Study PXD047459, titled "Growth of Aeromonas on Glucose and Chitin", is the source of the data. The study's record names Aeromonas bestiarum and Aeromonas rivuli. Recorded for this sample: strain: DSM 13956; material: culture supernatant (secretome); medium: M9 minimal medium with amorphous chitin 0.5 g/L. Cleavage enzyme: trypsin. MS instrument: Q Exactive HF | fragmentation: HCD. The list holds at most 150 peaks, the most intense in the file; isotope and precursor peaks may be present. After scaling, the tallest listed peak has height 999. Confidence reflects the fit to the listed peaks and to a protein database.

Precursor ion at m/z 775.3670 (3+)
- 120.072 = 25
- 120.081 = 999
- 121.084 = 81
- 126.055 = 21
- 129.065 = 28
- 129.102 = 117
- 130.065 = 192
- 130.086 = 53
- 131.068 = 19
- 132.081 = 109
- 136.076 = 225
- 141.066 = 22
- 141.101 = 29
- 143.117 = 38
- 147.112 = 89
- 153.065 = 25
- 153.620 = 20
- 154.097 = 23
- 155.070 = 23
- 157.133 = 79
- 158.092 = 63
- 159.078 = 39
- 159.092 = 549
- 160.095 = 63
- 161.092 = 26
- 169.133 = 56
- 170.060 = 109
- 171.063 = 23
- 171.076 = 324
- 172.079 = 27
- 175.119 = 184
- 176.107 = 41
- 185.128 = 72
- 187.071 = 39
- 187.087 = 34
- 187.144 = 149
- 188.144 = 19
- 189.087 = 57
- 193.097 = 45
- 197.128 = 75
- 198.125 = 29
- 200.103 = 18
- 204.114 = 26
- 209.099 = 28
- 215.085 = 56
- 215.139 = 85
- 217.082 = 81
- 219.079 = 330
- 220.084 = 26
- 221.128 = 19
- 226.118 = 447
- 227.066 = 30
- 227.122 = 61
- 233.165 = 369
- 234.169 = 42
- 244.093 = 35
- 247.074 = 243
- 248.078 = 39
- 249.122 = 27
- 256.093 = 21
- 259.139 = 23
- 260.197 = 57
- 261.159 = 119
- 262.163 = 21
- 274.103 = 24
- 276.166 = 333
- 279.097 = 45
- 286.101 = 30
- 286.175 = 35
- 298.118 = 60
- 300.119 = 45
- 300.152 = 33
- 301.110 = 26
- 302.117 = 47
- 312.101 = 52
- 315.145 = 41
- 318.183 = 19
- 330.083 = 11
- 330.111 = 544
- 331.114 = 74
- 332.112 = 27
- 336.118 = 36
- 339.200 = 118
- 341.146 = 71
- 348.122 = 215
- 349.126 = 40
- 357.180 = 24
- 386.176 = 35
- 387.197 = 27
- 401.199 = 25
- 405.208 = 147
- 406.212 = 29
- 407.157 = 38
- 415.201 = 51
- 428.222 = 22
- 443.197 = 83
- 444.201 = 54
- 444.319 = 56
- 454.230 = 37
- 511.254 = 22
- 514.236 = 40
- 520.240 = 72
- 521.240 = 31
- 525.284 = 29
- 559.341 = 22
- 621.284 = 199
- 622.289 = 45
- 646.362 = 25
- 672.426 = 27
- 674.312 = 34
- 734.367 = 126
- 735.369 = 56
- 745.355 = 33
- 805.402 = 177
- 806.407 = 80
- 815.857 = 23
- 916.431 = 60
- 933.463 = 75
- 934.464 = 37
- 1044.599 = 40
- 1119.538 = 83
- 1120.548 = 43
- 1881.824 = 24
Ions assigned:
175.119	y1
276.166	y2
405.208	y3
520.240	y4
621.284	y5
734.367	y6
805.402	y7
933.463	y8
1119.538	y9
247.074	b2
348.122	b3
158.092	y1-NH3
259.139	y2-NH3
387.197	y3-H2O
916.431	y8-NH3
330.111	b3-H2O
443.197	b4-H2O
514.236	b5-H2O
219.079	a2
129.065	AG internal
157.133	IA-CO internal
185.128	IA internal
187.144	TI-CO internal
189.087	TD-CO internal
197.128	TI-H2O internal
198.125	PQ-CO internal
200.103	QA internal
215.139	TI internal
217.082	TD internal
226.118	PQ internal
279.097	YD internal
286.175	TIA internal
315.145	WQ internal
336.118	GYD internal
339.200	PQL internal
341.146	DPQ internal
407.157	AGYD internal
454.230	DPQL internal
525.284	PQLW internal
136.076	immonium Y
159.092	immonium W
160.095	immonium W 13C
220.084	a2 13C
227.122	PQ internal 13C
248.078	b2 13C
331.114	b3-H2O 13C
349.126	b3 13C
406.212	y3 13C
521.240	y4 13C
622.289	y5 13C
735.369	y6 13C
806.407	y7 13C
934.464	y8 13C
1120.548	y9 13C
Peptide: DMTIAGYDPQLWQAITDETR, probability 0.99
Chemical formula: C101H154N26O35S
Precursor error: +0.0 ppm
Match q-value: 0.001
Observed mass: 2323.079 Da
Order taken from the database: D1-M2, I4-L11